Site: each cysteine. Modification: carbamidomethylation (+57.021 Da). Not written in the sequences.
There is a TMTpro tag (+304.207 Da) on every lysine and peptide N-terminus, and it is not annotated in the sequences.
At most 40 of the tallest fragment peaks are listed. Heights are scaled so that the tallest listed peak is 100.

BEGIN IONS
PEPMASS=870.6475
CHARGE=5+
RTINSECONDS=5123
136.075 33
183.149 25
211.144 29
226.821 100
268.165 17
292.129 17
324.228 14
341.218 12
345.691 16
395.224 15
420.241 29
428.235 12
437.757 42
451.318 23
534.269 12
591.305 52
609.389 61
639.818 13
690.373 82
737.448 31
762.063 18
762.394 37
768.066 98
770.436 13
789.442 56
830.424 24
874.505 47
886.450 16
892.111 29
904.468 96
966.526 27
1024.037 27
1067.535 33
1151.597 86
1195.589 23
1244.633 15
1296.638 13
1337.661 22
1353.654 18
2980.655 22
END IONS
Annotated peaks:
136.08 → imm Y
183.15 → internal-PI-28
211.14 → internal-PI
268.17 → internal-GPI
292.13 → internal-YQ
324.23 → internal-PII
420.24 → b1
437.76 → y5^2+
451.32 → y1
591.31 → b3
609.39 → y3
690.37 → b4
737.45 → y4
789.44 → b5
874.51 → y5
886.45 → b6-18
904.47 → b6
966.53 → y14^2+
1067.54 → b7
1195.59 → b8
1296.64 → b9
1353.65 → b10
Top hit: N(deam)GNVVDYQTGPIIWGEPGTNGQHAFYQLIHQGTK (highly likely, 90%)
Modified residues: deamidation on N1
Precursor error: -3.5 ppm
Explained intensity: 58%
Backbone bonds with an ion: 14 of 33
Neutral mass: 4348.201 Da
Order not shown by the fragments: G2-N3, P11-N20, G21-I29, G32-T33

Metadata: Digestion: trypsin. Note that the instrument was Orbitrap Fusion Lumos.